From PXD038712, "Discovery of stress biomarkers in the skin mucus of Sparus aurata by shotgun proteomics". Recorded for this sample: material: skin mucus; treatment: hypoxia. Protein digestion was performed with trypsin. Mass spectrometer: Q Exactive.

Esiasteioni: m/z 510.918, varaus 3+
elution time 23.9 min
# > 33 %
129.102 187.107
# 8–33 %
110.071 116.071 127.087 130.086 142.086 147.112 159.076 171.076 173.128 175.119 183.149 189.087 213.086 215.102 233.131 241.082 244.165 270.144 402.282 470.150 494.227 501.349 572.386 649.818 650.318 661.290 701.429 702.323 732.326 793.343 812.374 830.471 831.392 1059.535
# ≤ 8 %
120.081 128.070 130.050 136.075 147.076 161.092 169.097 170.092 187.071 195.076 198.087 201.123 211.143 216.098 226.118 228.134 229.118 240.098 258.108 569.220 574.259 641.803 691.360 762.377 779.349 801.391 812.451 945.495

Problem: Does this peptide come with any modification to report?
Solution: None.

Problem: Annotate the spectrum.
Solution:
y1: 147.112
y3: 402.282
y4: 501.349
y5: 572.386
y6: 701.429
y7: 830.471
y8: 945.495
y9: 1059.535
b2: 215.102
y1-H2O: 129.102
y1-NH3: 130.086
y11-H2O 2+: 649.818
b5-NH3: 569.220
a2: 187.107

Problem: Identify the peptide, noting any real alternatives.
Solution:
- DVQENDEEAVRVK - very strong
Looks chimeric with: STVASMMHR (2+, m/z 510.24): y1 175.119, b2 189.087, y4 574.259, y5 661.290, y6 732.326, y7 831.392